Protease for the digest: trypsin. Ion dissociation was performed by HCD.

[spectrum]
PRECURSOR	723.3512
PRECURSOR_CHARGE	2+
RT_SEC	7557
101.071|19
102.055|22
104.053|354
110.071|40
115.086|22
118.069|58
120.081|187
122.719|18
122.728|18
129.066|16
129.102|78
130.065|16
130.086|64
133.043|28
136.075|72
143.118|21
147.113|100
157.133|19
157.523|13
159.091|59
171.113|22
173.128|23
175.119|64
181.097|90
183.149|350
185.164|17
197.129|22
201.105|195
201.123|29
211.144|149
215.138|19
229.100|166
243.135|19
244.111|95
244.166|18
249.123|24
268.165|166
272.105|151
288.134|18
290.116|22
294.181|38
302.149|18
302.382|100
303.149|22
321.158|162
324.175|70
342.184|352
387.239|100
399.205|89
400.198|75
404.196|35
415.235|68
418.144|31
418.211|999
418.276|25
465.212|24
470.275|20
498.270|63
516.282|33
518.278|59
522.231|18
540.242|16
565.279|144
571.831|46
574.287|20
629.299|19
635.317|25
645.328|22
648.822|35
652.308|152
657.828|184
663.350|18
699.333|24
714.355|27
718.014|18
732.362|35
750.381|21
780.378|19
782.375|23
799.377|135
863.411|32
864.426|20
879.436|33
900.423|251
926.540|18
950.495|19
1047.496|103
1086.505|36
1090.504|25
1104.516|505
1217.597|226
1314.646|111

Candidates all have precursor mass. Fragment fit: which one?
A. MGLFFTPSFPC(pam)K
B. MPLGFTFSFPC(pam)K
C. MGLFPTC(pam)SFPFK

B (MPLGFTFSFPC(pam)K).

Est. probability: 90%
Annotation: 147.11 is y1 +K, 321.16 is y2 +C(pam), 418.21 is y3 +P, 565.28 is y4 +F, 652.31 is y5 +S, 799.38 is y6 +F, 900.42 is y7 +T, 1047.50 is y8 +F, 1104.52 is y9 +G, 1217.60 is y10 +L, 1314.65 is y11 +P, 657.83 is y11++, 229.10 is b2 +MP, 342.18 is b3 +L, 399.21 is b4 +G, 129.10 is y1-H2O, 130.09 is y1-NH3, 303.15 is y2-H2O, 400.20 is y3-H2O, 1086.51 is y9-H2O, 648.82 is y11-H2O++, 324.18 is b3-H2O, 863.41 is b8-H2O, 201.11 is a2, 143.12 is int LG-CO, 171.11 is int LG, 183.15 is int PL-CO, 211.14 is int PL, 244.11 is int PC(pam)-CO, 249.12 is int FT, 268.17 is int PLG, 272.11 is int PC(pam), 415.24 is int PLGF, 516.28 is int PLGFT, 663.35 is int PLGFTF, 104.05 is immonium M, 120.08 is immonium F, 864.43 is b8-H2O isotope